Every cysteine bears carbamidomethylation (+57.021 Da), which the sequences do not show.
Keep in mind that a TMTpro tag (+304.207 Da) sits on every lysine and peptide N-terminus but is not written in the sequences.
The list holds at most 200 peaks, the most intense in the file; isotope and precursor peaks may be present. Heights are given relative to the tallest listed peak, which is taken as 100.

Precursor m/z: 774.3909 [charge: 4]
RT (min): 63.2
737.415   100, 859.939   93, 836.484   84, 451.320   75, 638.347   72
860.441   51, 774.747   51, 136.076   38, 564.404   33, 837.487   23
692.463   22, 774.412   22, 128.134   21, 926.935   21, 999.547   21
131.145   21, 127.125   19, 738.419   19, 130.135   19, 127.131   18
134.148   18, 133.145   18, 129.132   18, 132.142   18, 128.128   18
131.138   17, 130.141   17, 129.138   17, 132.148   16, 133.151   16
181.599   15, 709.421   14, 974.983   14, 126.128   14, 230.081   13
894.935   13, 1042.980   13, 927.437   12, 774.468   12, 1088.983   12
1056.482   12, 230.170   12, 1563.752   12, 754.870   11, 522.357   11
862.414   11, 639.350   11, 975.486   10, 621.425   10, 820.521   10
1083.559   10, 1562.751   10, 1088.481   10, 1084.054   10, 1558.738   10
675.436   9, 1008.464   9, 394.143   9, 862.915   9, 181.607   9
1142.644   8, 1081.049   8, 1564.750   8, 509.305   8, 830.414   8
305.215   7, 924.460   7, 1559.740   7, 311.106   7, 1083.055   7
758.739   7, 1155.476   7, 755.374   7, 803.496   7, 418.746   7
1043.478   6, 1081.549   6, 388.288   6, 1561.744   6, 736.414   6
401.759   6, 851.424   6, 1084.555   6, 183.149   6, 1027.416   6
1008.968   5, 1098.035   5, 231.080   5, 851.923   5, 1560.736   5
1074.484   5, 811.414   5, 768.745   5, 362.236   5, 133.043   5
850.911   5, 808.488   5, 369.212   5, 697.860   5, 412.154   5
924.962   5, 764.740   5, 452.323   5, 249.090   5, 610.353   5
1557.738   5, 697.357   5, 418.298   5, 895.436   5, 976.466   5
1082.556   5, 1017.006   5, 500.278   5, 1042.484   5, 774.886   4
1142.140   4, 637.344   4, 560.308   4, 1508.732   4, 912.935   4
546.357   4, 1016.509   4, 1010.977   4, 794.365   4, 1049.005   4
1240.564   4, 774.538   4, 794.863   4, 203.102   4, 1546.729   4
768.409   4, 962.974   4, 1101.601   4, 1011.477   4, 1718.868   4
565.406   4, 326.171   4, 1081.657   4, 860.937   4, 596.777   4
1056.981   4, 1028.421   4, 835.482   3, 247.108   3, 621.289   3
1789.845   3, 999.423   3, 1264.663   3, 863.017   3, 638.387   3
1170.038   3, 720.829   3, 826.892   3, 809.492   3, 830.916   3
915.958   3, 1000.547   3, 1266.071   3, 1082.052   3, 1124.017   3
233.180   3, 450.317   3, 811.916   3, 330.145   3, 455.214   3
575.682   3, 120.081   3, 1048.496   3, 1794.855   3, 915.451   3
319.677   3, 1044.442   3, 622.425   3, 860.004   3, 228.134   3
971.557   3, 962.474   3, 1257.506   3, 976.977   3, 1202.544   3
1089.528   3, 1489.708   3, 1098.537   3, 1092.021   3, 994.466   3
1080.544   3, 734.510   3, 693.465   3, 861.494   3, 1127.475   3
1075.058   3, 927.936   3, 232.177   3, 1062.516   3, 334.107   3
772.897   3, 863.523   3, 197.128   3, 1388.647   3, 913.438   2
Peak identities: none made
Likeliest peptide: no peptide assigned
Neutral mass: 3093.534 Da

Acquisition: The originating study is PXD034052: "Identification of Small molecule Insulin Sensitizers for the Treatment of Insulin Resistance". organism=Mus musculus. Peptides were produced with trypsin as the protease. The instrument was Orbitrap Eclipse, and the fragmentation method was HCD.